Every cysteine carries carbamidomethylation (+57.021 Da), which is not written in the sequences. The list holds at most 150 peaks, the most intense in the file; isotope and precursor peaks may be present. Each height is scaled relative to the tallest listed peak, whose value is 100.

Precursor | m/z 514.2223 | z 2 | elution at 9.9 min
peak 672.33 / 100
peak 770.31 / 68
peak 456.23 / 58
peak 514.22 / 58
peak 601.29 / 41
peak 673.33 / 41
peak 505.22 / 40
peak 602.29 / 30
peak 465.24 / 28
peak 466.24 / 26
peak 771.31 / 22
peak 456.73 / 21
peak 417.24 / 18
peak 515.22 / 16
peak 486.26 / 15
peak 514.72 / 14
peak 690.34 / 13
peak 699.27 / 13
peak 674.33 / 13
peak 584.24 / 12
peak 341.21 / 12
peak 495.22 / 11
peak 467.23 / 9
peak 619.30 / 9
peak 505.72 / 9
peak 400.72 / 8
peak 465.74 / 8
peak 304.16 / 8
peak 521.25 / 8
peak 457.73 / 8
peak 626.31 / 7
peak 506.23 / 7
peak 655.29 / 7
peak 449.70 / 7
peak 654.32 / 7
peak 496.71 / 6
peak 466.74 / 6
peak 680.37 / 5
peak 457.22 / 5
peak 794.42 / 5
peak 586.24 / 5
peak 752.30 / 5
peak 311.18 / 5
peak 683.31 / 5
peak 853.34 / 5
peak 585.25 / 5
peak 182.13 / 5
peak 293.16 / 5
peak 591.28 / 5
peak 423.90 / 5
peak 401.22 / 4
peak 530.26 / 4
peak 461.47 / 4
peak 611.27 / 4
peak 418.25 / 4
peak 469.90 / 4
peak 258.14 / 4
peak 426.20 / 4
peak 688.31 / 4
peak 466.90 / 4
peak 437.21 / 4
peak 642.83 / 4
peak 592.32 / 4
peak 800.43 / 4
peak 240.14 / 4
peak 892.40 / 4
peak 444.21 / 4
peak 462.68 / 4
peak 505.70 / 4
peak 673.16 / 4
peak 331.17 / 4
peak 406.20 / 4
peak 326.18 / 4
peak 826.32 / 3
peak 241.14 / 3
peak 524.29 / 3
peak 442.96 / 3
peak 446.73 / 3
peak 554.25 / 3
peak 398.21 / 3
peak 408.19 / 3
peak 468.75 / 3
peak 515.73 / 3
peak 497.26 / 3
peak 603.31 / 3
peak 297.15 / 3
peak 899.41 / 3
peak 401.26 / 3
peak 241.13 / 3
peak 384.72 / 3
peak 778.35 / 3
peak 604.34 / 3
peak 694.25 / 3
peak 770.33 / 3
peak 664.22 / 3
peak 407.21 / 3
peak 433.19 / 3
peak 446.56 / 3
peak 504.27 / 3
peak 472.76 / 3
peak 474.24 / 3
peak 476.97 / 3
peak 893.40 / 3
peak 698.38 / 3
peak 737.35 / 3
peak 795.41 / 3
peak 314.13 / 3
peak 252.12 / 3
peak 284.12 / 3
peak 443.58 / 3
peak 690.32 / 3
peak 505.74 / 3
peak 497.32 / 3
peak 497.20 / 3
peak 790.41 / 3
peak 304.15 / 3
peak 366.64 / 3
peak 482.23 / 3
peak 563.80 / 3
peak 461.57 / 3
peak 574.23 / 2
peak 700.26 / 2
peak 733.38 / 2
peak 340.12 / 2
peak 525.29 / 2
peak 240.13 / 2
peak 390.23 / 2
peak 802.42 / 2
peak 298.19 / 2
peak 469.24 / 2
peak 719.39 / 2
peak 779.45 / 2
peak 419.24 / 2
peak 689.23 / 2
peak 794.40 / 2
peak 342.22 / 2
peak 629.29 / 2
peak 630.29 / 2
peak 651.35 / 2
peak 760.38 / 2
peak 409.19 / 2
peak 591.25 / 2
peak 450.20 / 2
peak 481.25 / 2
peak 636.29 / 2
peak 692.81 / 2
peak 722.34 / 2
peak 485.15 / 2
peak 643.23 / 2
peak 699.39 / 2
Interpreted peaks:
- 304.16: y(2)
- 417.24: y(3)
- 584.24: y(4)
- 699.27: y(5)
- 770.31: y(6)
- 449.70: y(7) 2+
- 444.21: b(4)
- 853.34: b(7)
- 486.26: y(4)-H3PO4
- 284.12: y(4)-NH3 2+
- 601.29: y(5)-H3PO4
- 672.33: y(6)-H3PO4
- 752.30: y(6)-H2O
- 800.43: y(7)-H3PO4
- 400.72: y(7)-H3PO4 2+
- 240.14: b(2)-H2O
- 311.18: b(3)-H2O
- 426.20: b(4)-H2O
- 626.31: b(6)-H3PO4
- 465.24: parent-H3PO4 2+
- 505.22: parent-H2O 2+
- 505.70: parent-NH3 2+
- 514.22: parent 2+
- 401.22: y(7)-H3PO4 2+ 13C
- 418.25: y(3) 13C
- 450.20: y(7) 2+ 13C
- 465.74: parent-H3PO4 2+ 13C
- 505.72: parent-H2O 2+ 13C
- 514.72: parent 2+ 13C
- 515.22: parent 2+ 13C2
- 515.73: parent 2+ 13C3
- 602.29: y(5)-H3PO4 13C
- 673.33: y(6)-H3PO4 13C
- 674.33: y(6)-H3PO4 13C2
- 771.31: y(6) 13C
Top candidate: EKADS(+79.97)IER
Probability correct: 0.99
Modified residues: phosphorylation on S5; Mass error: -8.0 ppm; Share of listed intensity explained: 55%; Cleavages seen: 7 of 7; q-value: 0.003; Organism: Homo sapiens; Neutral mass: 1026.430 Da

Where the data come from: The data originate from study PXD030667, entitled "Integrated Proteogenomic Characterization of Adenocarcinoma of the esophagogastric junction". Source organism: Homo sapiens. The sample was digested using trypsin. Mass spectrometer: autoflex.